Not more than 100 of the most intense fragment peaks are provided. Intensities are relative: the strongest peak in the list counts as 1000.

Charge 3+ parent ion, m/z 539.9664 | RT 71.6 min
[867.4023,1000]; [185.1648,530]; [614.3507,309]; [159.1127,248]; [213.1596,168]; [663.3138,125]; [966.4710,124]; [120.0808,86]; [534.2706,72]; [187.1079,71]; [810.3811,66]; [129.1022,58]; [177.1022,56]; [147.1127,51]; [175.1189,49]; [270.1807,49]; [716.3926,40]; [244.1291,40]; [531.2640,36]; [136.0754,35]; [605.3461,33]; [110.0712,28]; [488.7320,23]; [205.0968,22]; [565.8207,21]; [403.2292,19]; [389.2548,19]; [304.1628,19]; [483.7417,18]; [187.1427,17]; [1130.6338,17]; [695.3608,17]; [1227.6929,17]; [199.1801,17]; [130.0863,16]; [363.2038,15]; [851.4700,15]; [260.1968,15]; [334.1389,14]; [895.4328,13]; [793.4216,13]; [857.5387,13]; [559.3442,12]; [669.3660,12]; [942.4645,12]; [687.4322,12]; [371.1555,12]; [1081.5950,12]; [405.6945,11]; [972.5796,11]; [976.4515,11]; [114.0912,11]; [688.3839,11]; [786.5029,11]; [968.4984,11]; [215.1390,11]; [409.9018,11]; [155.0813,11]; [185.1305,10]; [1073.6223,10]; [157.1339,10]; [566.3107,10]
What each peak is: y1 +K = 147.11 | y2 +L = 260.20 | y3++ +L = 187.14 | y5 +GE = 559.34 | y6 +K = 687.43 | y7 +V = 786.50 | y8 +A = 857.54 | y9 +D = 972.58 | y10 +T = 1073.62 | y11 +G = 1130.63 | y11++ = 565.82 | y12 +P = 1227.69 | y12++ = 614.35 | y14++ +GF = 716.39 | b2 +SV = 187.11 | b3 +G = 244.13 | y1-H2O = 129.10 | y1-NH3 = 130.09 | y12-H2O++ = 605.35 | a2 = 159.11 | int VGF = 304.16 | int PGTD = 371.16 | Imm-F = 120.08
Rank 1: SVGFPGTDAVKGELLK (0.99)
Molecular formula: C73H120N18O23 | Calculated mass: 1616.8774 Da | Error: -0.0 ppm | Intensity explained: 30% | Neutral mass: 1616.877 Da | Order not shown by the fragments: S1-V2, G12-E13

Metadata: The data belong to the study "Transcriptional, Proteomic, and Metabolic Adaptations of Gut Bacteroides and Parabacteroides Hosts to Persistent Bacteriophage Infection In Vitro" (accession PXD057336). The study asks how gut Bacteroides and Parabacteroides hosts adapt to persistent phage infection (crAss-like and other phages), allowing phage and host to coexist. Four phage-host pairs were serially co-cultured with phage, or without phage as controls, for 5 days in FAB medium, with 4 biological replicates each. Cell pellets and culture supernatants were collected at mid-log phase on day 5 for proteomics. Peptides were generated by digestion with trypsin. Acquisition details: instrument Orbitrap Exploris 480, fragmentation HCD.